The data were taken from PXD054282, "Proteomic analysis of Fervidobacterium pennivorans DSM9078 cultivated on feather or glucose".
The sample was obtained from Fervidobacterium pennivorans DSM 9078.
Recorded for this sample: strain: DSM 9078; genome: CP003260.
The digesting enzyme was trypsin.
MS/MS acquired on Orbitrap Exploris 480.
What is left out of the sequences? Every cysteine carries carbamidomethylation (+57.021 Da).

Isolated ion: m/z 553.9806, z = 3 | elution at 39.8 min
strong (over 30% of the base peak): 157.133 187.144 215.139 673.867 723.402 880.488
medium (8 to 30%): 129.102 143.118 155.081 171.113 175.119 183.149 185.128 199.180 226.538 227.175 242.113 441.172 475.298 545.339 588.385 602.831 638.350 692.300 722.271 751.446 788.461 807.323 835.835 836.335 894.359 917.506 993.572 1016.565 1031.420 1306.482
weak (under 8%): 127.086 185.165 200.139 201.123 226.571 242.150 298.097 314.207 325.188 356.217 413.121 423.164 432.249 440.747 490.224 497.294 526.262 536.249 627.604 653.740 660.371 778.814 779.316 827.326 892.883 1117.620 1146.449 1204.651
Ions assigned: 175.119 (y1), 545.339 (y4), 660.371 (y5), 788.461 (y6), 917.506 (y7), 1016.565 (y8), 1117.620 (y9), 1204.651 (y10), 602.831 (y10²⁺), 638.350 (y11²⁺), 673.867 (y12²⁺), 723.402 (y13²⁺), 215.139 (b2), 314.207 (b3), 187.144 (a2), 143.118 (internal-VA-CO), 171.113 (internal-VA), 201.123 (internal-TV), 242.150 (internal-VAA)
Rank 1: TLVAASTVEKDIKER
Certainty: 99%
PTMs: none; Formula: C71H126N20O25; Monoisotopic mass: 1658.9203 Da; Mass error: -0.2 ppm; Cleavages seen: 11 of 14; Neutral mass: 1658.920 Da; Order taken from the database: T1-L2, I12-E14